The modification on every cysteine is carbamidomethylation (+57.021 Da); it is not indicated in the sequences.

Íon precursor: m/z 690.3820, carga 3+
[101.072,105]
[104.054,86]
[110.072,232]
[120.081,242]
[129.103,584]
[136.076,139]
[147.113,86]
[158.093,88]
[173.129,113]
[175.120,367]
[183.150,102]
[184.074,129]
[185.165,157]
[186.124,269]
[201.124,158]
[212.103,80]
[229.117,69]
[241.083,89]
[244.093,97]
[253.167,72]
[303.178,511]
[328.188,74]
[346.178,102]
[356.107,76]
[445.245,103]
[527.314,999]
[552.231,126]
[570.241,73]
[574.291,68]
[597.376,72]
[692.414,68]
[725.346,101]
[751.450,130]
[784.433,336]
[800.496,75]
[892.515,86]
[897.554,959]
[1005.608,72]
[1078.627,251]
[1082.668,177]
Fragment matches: y1 (175.120), y7 (800.496), y8 (897.554), y10 (1082.668), y13^2+ (692.414), y1-17 (158.093), b2-17 (241.083), b3-17 (356.107), b5-17 (570.241), b7-18 (725.346), a1 (101.072), imm(M) (104.054)
Possible identities:
1) QEDLTVGMLGKPSQVVVLR: 0.90
Modified residues: none
Elemental formula: C90H157N25O28S
Calculated monoisotopic mass: 2068.1351 Da
Share of listed intensity explained: 29%
Backbone bonds with an ion: 5 of 18
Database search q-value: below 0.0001
From protein: Uncharacterized protein (NCU02002, Q7SFM9)
Residues: 182-200
Measured neutral mass: 2068.124 Da
Residues whose order the peaks leave open: Q1-V6, G7-L9, G10-K11, S13-L18

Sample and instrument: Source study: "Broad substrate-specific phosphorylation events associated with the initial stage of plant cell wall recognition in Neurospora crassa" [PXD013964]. The analysed material came from Neurospora crassa. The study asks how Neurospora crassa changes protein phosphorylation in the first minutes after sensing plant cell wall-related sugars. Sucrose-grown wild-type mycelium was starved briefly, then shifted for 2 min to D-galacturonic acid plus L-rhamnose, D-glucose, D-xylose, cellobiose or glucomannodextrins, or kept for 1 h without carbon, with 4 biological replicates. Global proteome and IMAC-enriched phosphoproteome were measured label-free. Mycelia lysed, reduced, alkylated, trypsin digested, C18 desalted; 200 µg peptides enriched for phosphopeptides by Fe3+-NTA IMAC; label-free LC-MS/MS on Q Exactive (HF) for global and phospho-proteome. Recorded for this sample: strain: FGSC 2489; genotype: wild type; medium: Vogel's salts, pre-grown on 2% sucrose; treatment: D-xylose; dose: 2 mM; time: 2 minute. The protease here was trypsin.